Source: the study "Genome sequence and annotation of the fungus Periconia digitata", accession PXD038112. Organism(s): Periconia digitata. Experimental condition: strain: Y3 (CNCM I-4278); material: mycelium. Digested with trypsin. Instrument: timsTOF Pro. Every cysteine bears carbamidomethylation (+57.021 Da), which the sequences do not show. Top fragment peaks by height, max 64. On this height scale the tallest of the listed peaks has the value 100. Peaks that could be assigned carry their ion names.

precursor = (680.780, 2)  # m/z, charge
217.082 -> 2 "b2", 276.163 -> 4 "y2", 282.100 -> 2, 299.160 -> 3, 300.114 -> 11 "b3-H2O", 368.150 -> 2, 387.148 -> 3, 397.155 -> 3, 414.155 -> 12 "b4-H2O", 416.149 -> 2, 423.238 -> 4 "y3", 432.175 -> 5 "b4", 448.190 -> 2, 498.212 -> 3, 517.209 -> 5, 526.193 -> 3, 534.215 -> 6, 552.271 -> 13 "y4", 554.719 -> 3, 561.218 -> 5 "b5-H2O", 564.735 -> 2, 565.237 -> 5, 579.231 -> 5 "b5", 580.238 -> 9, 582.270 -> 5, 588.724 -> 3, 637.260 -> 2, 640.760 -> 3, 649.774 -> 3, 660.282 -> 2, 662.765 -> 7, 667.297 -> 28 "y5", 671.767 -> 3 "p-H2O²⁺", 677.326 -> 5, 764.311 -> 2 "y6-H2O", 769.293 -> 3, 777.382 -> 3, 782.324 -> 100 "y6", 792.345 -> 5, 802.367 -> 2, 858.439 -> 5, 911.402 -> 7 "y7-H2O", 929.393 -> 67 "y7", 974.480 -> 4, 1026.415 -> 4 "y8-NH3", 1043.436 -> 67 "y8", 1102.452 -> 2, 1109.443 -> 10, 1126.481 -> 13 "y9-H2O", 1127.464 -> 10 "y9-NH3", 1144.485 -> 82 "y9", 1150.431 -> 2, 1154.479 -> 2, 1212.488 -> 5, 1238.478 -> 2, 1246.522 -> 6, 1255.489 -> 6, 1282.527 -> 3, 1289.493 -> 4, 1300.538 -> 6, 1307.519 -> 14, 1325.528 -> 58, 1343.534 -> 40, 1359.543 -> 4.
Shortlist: {"DTTNFDDEFTR": 0.99}
Formula: C57H81N15O24; Share of listed intensity explained: 62%; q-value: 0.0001; Protein: non-specific serine/threonine protein kinase (PDIGIT_LOCUS10793, A0A9W4ULT2); Precursor neutral mass: 1359.545 Da